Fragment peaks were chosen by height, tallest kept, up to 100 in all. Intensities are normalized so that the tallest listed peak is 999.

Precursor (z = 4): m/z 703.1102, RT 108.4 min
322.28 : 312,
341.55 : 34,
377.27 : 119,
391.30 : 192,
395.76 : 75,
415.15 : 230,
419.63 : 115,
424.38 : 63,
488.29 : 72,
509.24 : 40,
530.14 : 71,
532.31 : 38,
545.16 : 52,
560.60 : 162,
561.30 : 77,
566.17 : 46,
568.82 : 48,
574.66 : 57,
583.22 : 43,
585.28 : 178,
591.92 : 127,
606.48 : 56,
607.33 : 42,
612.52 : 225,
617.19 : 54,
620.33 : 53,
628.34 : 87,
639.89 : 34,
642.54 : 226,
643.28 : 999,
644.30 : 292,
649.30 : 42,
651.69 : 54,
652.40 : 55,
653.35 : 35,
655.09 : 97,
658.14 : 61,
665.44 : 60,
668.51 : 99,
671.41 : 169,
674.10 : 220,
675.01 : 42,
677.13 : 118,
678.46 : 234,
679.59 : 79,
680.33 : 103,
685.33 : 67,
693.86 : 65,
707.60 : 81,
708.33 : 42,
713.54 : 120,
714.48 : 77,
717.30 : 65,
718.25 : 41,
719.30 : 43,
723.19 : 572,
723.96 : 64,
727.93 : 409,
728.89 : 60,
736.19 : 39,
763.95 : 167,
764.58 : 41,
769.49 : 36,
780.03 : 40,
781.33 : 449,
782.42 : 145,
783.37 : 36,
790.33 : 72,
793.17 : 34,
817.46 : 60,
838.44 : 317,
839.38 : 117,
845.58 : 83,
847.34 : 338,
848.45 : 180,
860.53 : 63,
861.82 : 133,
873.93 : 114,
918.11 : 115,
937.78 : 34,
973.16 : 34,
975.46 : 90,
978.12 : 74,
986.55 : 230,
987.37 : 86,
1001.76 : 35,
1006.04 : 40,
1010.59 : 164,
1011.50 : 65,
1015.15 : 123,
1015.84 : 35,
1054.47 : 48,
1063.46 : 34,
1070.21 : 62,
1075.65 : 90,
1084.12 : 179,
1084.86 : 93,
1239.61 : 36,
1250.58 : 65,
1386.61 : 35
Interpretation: (tmt)-GQP(ox)GPVGPQGYNGPP(ox)GLQGFP(ox)GLQGR, 70% / anything else, 30%
Precursor neutral mass: 2808.412 Da
Interpreted peaks: y_6^2 at 322.28; b_6^2 at 391.30; b_2 at 415.15; b_7^2 at 419.63; y_5 at 530.14; b_4 at 585.28; y_6 at 643.28; y_6+i at 644.30; y_13^2 at 678.46; b_13^2 at 727.93; y_15^2 at 763.95; b_6 at 781.33; b_6+i at 782.42; y_7 at 790.33; b_7 at 838.44; b_7+i at 839.38; y_16^2 at 845.58; y_8 at 847.34; y_8+i at 848.45; b_16^2 at 861.82; y_17^2 at 873.93; b_17^2 at 918.11; y_9 at 975.46; y_19^2 at 986.55; b_19^2 at 1010.59; y_20^2 at 1015.15; b_9 at 1063.46; b_20^2 at 1084.12

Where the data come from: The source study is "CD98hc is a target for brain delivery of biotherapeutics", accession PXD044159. The sample originates from Homo sapiens. Brain capillaries lysed in DDM buffer, sonicated, reduced/alkylated, TCA-precipitated, LysC/trypsin digested, TMT 10-plex labelled, pooled, high-pH reversed-phase fractionated into 8 fractions; LC-MS2/MS3 on Orbitrap Fusion. The proteins had been digested by trypsin. Mass spectrometer Orbitrap Fusion, fragmentation CID. Fragments were measured at unit resolution, so match them within 0.5 m/z.